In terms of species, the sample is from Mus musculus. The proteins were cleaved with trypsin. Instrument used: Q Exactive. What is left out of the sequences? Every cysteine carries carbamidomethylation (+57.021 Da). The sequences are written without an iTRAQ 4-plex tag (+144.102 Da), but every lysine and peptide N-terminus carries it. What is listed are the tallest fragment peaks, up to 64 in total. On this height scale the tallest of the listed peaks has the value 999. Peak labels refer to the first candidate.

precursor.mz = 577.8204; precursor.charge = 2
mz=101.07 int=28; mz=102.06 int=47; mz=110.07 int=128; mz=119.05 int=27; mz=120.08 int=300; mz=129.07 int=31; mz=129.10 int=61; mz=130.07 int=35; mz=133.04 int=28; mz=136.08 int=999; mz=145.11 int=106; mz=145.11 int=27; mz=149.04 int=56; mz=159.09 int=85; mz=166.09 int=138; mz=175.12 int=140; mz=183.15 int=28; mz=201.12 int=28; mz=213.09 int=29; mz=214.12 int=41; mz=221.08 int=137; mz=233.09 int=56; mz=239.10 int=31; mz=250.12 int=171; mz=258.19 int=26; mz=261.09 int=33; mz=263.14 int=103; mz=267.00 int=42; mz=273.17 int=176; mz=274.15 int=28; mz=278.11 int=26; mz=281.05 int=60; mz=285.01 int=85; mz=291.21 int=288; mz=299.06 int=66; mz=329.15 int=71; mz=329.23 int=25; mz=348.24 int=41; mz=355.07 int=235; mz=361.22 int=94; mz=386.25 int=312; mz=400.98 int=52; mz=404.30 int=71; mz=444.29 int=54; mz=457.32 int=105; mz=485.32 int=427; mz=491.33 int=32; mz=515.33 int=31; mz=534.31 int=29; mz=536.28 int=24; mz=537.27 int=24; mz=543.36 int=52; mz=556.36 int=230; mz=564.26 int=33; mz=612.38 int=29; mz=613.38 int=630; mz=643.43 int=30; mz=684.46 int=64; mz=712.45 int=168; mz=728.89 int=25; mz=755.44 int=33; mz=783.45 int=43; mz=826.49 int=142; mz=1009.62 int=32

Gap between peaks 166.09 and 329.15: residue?
Observed difference: 163.06. Matching residue: tyrosine (Y). Residue mass: 163.06.

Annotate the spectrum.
{"166.09": "y1 +F", "329.15": "y2 +Y", "273.17": "b1 +Q", "386.25": "b2 +L", "485.32": "b3 +V", "556.36": "b4 +A", "613.38": "b5 +G", "712.45": "b6 +V", "826.49": "b7 +N", "457.32": "a3", "684.46": "a6", "129.07": "int. AG", "214.12": "int. VN", "250.12": "int. NY-CO", "278.11": "int. NY", "101.07": "immonium Q", "120.08": "immonium F", "136.08": "immonium Y", "145.11": "whole tag"}

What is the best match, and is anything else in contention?
QLVAGVNYF [99%]

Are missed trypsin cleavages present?
Count: 0.

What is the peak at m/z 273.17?
mz=273.17; ion=b1; description=the first residue (Q), charge 1+

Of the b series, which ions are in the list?
b1, b2, b3, b4, b5, b6 and b7.

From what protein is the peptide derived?
Cystatin-C (Cst3, P21460), residues 75 to 83.